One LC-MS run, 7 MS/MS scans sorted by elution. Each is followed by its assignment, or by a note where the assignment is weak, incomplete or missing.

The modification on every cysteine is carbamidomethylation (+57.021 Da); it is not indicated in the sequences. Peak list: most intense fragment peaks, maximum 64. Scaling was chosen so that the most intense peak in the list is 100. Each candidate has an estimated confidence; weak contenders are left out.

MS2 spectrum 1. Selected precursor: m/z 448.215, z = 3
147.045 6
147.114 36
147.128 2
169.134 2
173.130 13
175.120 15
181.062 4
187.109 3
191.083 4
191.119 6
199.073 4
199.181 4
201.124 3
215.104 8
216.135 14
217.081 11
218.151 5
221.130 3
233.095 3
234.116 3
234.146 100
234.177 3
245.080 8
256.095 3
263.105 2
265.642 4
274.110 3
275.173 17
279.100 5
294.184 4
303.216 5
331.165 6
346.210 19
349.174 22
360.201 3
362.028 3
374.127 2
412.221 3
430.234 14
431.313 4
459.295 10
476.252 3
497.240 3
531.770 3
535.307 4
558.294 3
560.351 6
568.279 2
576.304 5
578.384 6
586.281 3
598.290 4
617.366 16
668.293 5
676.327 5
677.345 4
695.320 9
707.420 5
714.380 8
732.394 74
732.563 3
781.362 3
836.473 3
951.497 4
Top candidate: FDEDEEFKKR (0.90)
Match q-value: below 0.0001
From protein: Probable arginine--tRNA ligase, cytoplasmic (101737924, A0A8R1WK71)
Taxon: Bombyx mori
Fragment annotation:
147.045 6 (none)
147.114 36 (none)
147.128 2 (none)
169.134 2 (none)
173.130 13 (none)
175.120 15 (y1)
181.062 4 (none)
187.109 3 (none)
191.083 4 (none)
191.119 6 (none)
199.073 4 (none)
199.181 4 (none)
201.124 3 (none)
215.104 8 (none)
216.135 14 (none)
217.081 11 (none)
218.151 5 (none)
221.130 3 (none)
233.095 3 (none)
234.116 3 (none)
234.146 100 (none)
234.177 3 (none)
245.080 8 (none)
256.095 3 (none)
263.105 2 (b2)
265.642 4 (none)
274.110 3 (none)
275.173 17 (none)
279.100 5 (none)
294.184 4 (none)
303.216 5 (y2)
331.165 6 (none)
346.210 19 (none)
349.174 22 (none)
360.201 3 (none)
362.028 3 (none)
374.127 2 (none)
412.221 3 (none)
430.234 14 (none)
431.313 4 (y3)
459.295 10 (none)
476.252 3 (y7++)
497.240 3 (none)
531.770 3 (y8-H2O++)
535.307 4 (none)
558.294 3 (none)
560.351 6 (none)
568.279 2 (none)
576.304 5 (none)
578.384 6 (y4)
586.281 3 (none)
598.290 4 (y9++)
617.366 16 (none)
668.293 5 (none)
676.327 5 (none)
677.345 4 (none)
695.320 9 (none)
707.420 5 (y5)
714.380 8 (none)
732.394 74 (none)
732.563 3 (none)
781.362 3 (none)
836.473 3 (y6)
951.497 4 (y7)

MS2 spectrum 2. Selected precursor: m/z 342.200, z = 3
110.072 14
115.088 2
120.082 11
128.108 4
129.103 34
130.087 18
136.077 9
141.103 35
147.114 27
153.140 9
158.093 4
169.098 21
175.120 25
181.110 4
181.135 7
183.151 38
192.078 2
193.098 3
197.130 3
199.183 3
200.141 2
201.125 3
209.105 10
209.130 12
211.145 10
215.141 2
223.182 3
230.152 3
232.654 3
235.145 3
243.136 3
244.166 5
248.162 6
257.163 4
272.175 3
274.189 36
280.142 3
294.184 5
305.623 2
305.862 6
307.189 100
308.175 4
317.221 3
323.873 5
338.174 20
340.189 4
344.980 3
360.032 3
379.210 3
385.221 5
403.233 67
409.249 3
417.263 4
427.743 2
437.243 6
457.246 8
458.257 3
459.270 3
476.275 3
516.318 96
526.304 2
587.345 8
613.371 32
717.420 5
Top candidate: VAHALESGLK (0.90)
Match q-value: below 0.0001
Fragment annotation:
110.072 14 (imm(H))
115.088 2 (none)
120.082 11 (none)
128.108 4 (none)
129.103 34 (y1-H2O)
130.087 18 (y1-NH3)
136.077 9 (none)
141.103 35 (none)
147.114 27 (y1)
153.140 9 (none)
158.093 4 (none)
169.098 21 (none)
175.120 25 (none)
181.110 4 (none)
181.135 7 (none)
183.151 38 (none)
192.078 2 (none)
193.098 3 (none)
197.130 3 (none)
199.183 3 (none)
200.141 2 (none)
201.125 3 (none)
209.105 10 (none)
209.130 12 (none)
211.145 10 (none)
215.141 2 (none)
223.182 3 (none)
230.152 3 (none)
232.654 3 (none)
235.145 3 (none)
243.136 3 (none)
244.166 5 (none)
248.162 6 (none)
257.163 4 (none)
272.175 3 (none)
274.189 36 (none)
280.142 3 (none)
294.184 5 (none)
305.623 2 (none)
305.862 6 (none)
307.189 100 (none)
308.175 4 (b3)
317.221 3 (y3)
323.873 5 (none)
338.174 20 (none)
340.189 4 (none)
344.980 3 (none)
360.032 3 (none)
379.210 3 (b4)
385.221 5 (none)
403.233 67 (none)
409.249 3 (none)
417.263 4 (none)
427.743 2 (y8++)
437.243 6 (none)
457.246 8 (none)
458.257 3 (none)
459.270 3 (none)
476.275 3 (none)
516.318 96 (none)
526.304 2 (none)
587.345 8 (none)
613.371 32 (none)
717.420 5 (y7)

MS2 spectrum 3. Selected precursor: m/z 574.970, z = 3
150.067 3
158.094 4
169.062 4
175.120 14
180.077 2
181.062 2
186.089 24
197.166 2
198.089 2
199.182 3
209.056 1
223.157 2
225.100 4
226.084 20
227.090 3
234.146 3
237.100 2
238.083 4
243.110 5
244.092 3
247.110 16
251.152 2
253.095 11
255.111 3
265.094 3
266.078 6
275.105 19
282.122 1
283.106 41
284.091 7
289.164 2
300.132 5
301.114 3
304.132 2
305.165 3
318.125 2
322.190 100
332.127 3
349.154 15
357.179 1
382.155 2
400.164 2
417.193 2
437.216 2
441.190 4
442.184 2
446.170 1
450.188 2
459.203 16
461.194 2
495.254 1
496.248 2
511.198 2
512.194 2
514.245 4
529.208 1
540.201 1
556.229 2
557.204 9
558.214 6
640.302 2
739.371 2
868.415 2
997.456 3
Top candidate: KIENLKEEVENYSK (0.80)
Fragment annotation:
150.067 3 (none)
158.094 4 (none)
169.062 4 (none)
175.120 14 (none)
180.077 2 (none)
181.062 2 (none)
186.089 24 (none)
197.166 2 (none)
198.089 2 (none)
199.182 3 (none)
209.056 1 (none)
223.157 2 (none)
225.100 4 (none)
226.084 20 (none)
227.090 3 (none)
234.146 3 (y2)
237.100 2 (none)
238.083 4 (none)
243.110 5 (none)
244.092 3 (none)
247.110 16 (none)
251.152 2 (none)
253.095 11 (none)
255.111 3 (none)
265.094 3 (none)
266.078 6 (none)
275.105 19 (none)
282.122 1 (none)
283.106 41 (none)
284.091 7 (none)
289.164 2 (none)
300.132 5 (none)
301.114 3 (none)
304.132 2 (none)
305.165 3 (none)
318.125 2 (none)
322.190 100 (none)
332.127 3 (none)
349.154 15 (none)
357.179 1 (none)
382.155 2 (none)
400.164 2 (none)
417.193 2 (none)
437.216 2 (none)
441.190 4 (none)
442.184 2 (none)
446.170 1 (none)
450.188 2 (none)
459.203 16 (none)
461.194 2 (none)
495.254 1 (none)
496.248 2 (none)
511.198 2 (none)
512.194 2 (none)
514.245 4 (none)
529.208 1 (none)
540.201 1 (none)
556.229 2 (none)
557.204 9 (none)
558.214 6 (none)
640.302 2 (y5)
739.371 2 (y6)
868.415 2 (y7)
997.456 3 (y8)

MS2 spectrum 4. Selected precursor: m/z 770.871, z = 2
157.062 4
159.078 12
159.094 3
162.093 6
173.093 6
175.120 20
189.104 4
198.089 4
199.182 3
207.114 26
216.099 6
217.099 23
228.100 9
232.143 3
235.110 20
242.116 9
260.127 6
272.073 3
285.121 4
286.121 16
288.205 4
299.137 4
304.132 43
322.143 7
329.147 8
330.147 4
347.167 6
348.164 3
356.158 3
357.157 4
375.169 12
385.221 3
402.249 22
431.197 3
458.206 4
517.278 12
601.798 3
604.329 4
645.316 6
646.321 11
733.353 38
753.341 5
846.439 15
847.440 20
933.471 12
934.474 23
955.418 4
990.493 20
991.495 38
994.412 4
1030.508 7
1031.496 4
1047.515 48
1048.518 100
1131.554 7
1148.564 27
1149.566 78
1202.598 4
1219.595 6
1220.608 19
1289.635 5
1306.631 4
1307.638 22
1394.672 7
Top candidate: FSSATGGSLSEDNLR (0.99)
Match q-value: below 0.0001
Fragment annotation:
157.062 4 (none)
159.078 12 (int(SA))
159.094 3 (none)
162.093 6 (none)
173.093 6 (int(AT))
175.120 20 (y1)
189.104 4 (none)
198.089 4 (int(TGG-H2O))
199.182 3 (none)
207.114 26 (a2)
216.099 6 (int(TGG))
217.099 23 (b2-H2O)
228.100 9 (none)
232.143 3 (none)
235.110 20 (b2)
242.116 9 (int(SAT-H2O))
260.127 6 (int(SAT))
272.073 3 (none)
285.121 4 (none)
286.121 16 (none)
288.205 4 (y2)
299.137 4 (none)
304.132 43 (b3-H2O)
322.143 7 (b3)
329.147 8 (none)
330.147 4 (none)
347.167 6 (none)
348.164 3 (none)
356.158 3 (none)
357.157 4 (none)
375.169 12 (b4-H2O)
385.221 3 (y3-NH3)
402.249 22 (y3)
431.197 3 (none)
458.206 4 (none)
517.278 12 (y4)
601.798 3 (none)
604.329 4 (none)
645.316 6 (none)
646.321 11 (y5)
733.353 38 (y6)
753.341 5 (none)
846.439 15 (y7)
847.440 20 (none)
933.471 12 (y8)
934.474 23 (none)
955.418 4 (none)
990.493 20 (y9)
991.495 38 (none)
994.412 4 (none)
1030.508 7 (none)
1031.496 4 (none)
1047.515 48 (y10)
1048.518 100 (none)
1131.554 7 (none)
1148.564 27 (y11)
1149.566 78 (none)
1202.598 4 (none)
1219.595 6 (y12)
1220.608 19 (none)
1289.635 5 (none)
1306.631 4 (y13)
1307.638 22 (none)
1394.672 7 (none)

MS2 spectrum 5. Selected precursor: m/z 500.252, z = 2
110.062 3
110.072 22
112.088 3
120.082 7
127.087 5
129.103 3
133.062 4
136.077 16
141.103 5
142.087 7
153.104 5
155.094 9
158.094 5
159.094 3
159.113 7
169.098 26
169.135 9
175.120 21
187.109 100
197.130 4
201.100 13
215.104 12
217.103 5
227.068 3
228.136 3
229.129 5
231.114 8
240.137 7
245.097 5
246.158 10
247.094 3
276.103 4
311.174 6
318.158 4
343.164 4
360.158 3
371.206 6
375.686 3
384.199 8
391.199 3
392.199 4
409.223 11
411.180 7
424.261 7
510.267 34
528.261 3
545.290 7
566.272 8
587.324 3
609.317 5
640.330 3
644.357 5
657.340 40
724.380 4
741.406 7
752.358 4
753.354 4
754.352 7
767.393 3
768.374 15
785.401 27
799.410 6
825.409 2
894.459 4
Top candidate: DVQFTYAR (0.99)
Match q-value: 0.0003
From protein: Vitellogenin (A0A8R2M827)
Taxon: Bombyx mori
Fragment annotation:
110.062 3 (none)
110.072 22 (none)
112.088 3 (imm(R-NH3))
120.082 7 (imm(F))
127.087 5 (none)
129.103 3 (none)
133.062 4 (none)
136.077 16 (imm(Y))
141.103 5 (none)
142.087 7 (none)
153.104 5 (none)
155.094 9 (none)
158.094 5 (y1-NH3)
159.094 3 (none)
159.113 7 (none)
169.098 26 (none)
169.135 9 (none)
175.120 21 (y1)
187.109 100 (a2)
197.130 4 (none)
201.100 13 (none)
215.104 12 (b2)
217.103 5 (none)
227.068 3 (none)
228.136 3 (int(VQ))
229.129 5 (y2-NH3)
231.114 8 (none)
240.137 7 (none)
245.097 5 (none)
246.158 10 (y2)
247.094 3 (none)
276.103 4 (none)
311.174 6 (none)
318.158 4 (none)
343.164 4 (b3)
360.158 3 (none)
371.206 6 (none)
375.686 3 (none)
384.199 8 (y6-H2O++)
391.199 3 (none)
392.199 4 (y3-NH3)
409.223 11 (y3)
411.180 7 (none)
424.261 7 (none)
510.267 34 (y4)
528.261 3 (none)
545.290 7 (none)
566.272 8 (none)
587.324 3 (none)
609.317 5 (none)
640.330 3 (none)
644.357 5 (none)
657.340 40 (y5)
724.380 4 (none)
741.406 7 (none)
752.358 4 (none)
753.354 4 (none)
754.352 7 (b6)
767.393 3 (y6-H2O)
768.374 15 (y6-NH3)
785.401 27 (y6)
799.410 6 (none)
825.409 2 (none)
894.459 4 (none)

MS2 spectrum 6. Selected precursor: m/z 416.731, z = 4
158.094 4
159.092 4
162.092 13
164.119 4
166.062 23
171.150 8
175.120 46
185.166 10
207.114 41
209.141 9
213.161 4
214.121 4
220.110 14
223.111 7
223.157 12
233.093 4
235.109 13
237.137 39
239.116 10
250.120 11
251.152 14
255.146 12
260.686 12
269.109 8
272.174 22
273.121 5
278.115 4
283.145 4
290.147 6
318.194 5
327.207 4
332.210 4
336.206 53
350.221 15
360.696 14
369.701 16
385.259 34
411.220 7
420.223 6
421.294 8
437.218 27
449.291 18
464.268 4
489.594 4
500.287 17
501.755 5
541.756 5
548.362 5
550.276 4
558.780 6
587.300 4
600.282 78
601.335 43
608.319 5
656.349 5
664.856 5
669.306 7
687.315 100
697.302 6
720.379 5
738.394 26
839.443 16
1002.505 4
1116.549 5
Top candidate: VVHLVNYTHTDLPR (0.90); alternatively VHVLVNYTHTDLPR (0.05)
The peaks leave doubt about the order of one residue pair.
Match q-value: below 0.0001
From protein: Perilipin (692833, Q2F665)
Taxon: Bombyx mori
Fragment annotation (best match):
158.094 4 (y1-NH3)
159.092 4 (none)
162.092 13 (none)
164.119 4 (none)
166.062 23 (none)
171.150 8 (a2)
175.120 46 (y1)
185.166 10 (int(LV-CO))
207.114 41 (none)
209.141 9 (int(VH-CO))
213.161 4 (int(LV))
214.121 4 (int(VN))
220.110 14 (none)
223.111 7 (none)
223.157 12 (int(HL-CO))
233.093 4 (none)
235.109 13 (none)
237.137 39 (int(VH))
239.116 10 (int(TH))
250.120 11 (int(NY-CO))
251.152 14 (int(HL))
255.146 12 (y2-NH3)
260.686 12 (none)
269.109 8 (none)
272.174 22 (y2)
273.121 5 (none)
278.115 4 (int(NY))
283.145 4 (none)
290.147 6 (none)
318.194 5 (b3-H2O)
327.207 4 (int(LVN))
332.210 4 (none)
336.206 53 (b3)
350.221 15 (int(VHL))
360.696 14 (y6-H2O++)
369.701 16 (y6++)
385.259 34 (y3)
411.220 7 (y7-H2O++)
420.223 6 (y7++)
421.294 8 (a4)
437.218 27 (none)
449.291 18 (b4)
464.268 4 (int(HLVN))
489.594 4 (none)
500.287 17 (y4)
501.755 5 (y8++)
541.756 5 (none)
548.362 5 (b5)
550.276 4 (none)
558.780 6 (y9++)
587.300 4 (none)
600.282 78 (none)
601.335 43 (y5)
608.319 5 (y10++)
656.349 5 (y11-NH3++)
664.856 5 (y11++)
669.306 7 (none)
687.315 100 (none)
697.302 6 (none)
720.379 5 (y6-H2O)
738.394 26 (y6)
839.443 16 (y7)
1002.505 4 (y8)
1116.549 5 (y9)

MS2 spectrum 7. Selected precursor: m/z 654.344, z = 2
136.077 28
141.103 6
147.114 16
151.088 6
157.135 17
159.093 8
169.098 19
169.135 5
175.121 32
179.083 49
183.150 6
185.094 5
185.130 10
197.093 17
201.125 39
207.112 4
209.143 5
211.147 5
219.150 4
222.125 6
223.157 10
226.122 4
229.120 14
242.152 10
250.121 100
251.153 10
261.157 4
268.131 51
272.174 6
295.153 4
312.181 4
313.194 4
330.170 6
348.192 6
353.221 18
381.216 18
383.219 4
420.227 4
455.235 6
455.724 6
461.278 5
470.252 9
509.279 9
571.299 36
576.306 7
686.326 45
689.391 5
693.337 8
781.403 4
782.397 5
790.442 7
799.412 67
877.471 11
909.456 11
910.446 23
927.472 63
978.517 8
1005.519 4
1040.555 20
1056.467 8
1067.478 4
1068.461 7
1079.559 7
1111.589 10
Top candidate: DLTTSTIDLSNK (0.90)
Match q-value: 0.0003
Fragment annotation:
136.077 28 (none)
141.103 6 (none)
147.114 16 (y1)
151.088 6 (none)
157.135 17 (none)
159.093 8 (none)
169.098 19 (none)
169.135 5 (none)
175.121 32 (none)
179.083 49 (none)
183.150 6 (none)
185.094 5 (none)
185.130 10 (none)
197.093 17 (none)
201.125 39 (a2)
207.112 4 (none)
209.143 5 (none)
211.147 5 (none)
219.150 4 (none)
222.125 6 (none)
223.157 10 (none)
226.122 4 (none)
229.120 14 (b2)
242.152 10 (none)
250.121 100 (none)
251.153 10 (none)
261.157 4 (y2)
268.131 51 (none)
272.174 6 (none)
295.153 4 (none)
312.181 4 (none)
313.194 4 (none)
330.170 6 (b3)
348.192 6 (y3)
353.221 18 (none)
381.216 18 (none)
383.219 4 (none)
420.227 4 (none)
455.235 6 (none)
455.724 6 (none)
461.278 5 (y4)
470.252 9 (none)
509.279 9 (none)
571.299 36 (none)
576.306 7 (y5)
686.326 45 (none)
689.391 5 (y6)
693.337 8 (none)
781.403 4 (none)
782.397 5 (none)
790.442 7 (y7)
799.412 67 (none)
877.471 11 (y8)
909.456 11 (none)
910.446 23 (none)
927.472 63 (none)
978.517 8 (y9)
1005.519 4 (none)
1040.555 20 (none)
1056.467 8 (none)
1067.478 4 (none)
1068.461 7 (none)
1079.559 7 (y10)
1111.589 10 (none)

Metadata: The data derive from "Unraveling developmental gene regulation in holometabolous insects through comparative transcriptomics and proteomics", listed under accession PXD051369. The sample was taken from Bombyx mori. Recorded for this sample: material: whole animal; time: egg, freshly laid (white); stage: egg. Digestion: trypsin. Instrument: Orbitrap Exploris 480 (fragmentation by HCD).